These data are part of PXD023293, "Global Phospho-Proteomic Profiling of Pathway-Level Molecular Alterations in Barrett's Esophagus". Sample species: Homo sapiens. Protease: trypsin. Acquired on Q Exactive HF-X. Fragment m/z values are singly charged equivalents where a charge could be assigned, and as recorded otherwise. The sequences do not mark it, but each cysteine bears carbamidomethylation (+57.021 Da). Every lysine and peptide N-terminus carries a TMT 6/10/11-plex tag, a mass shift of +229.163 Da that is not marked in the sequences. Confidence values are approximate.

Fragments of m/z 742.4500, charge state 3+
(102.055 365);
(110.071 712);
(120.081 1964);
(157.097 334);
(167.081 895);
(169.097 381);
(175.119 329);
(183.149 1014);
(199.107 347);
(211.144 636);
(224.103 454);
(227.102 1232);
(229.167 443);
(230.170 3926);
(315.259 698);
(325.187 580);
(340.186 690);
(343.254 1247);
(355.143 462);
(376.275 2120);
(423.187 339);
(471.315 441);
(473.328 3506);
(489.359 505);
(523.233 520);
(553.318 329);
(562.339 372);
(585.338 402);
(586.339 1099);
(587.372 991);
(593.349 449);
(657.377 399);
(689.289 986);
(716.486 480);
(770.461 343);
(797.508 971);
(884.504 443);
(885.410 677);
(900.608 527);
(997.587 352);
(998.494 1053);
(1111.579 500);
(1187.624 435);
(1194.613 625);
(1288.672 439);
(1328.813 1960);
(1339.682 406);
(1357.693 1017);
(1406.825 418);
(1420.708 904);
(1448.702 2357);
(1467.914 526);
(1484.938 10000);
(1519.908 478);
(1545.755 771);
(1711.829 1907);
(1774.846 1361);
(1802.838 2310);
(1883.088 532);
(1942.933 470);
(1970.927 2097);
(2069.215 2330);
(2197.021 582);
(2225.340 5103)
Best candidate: LYSILGTTLKDEGK - good, 90%
Modifications: only the fixed ones; Molecular formula: C93[13C]12H176N19[15N]3O29; Monoisotopic mass: 2224.3287 Da; Precursor error: -0.2 ppm; Share of listed intensity explained: 22%; Protein match: WD repeat-containing protein 1 (WDR1, O75083); Location: 471-484
Marked peaks:
- Imm-E, 102.055
- tag ion, 230.170
- a1, 315.259
- b1, 343.254
- y1, 376.275
- y3, 562.339
- b3, 593.349
- y9, 1406.825
- y10, 1519.908
- y13, 1883.088
- prec, 2225.340